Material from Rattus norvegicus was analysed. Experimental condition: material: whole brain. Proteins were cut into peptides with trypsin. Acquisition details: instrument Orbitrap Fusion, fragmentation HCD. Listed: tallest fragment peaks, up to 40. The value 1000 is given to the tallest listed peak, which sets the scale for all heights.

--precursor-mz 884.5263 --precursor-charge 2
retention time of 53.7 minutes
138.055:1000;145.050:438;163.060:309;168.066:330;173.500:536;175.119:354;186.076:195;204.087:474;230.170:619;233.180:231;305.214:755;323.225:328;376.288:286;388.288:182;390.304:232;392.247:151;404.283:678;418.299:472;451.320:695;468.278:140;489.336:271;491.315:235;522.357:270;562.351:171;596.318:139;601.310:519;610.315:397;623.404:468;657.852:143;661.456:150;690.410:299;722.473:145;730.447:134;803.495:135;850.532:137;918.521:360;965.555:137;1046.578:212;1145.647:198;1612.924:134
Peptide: (+304.21)-VSAQLDQVTAK(+304.21)
P(correct): 99%
Matched intensity: 40%; Source protein: Early endosome antigen 1 (Eea1, A0A8I6AIN6); Protein positions: 833-843; Precursor neutral mass: 1767.038 Da
Labelled peaks: tag ion at 305.214 | a1 at 376.288 | b1 at 404.283 | y1 at 451.320 | b2 at 491.315 | y2 at 522.357 | b3 at 562.351 | y3 at 623.404 | b4 at 690.410 | y4 at 722.473 | b5 at 803.495 | y5 at 850.532 | b6 at 918.521 | y6 at 965.555 | b7 at 1046.578 | b8 at 1145.647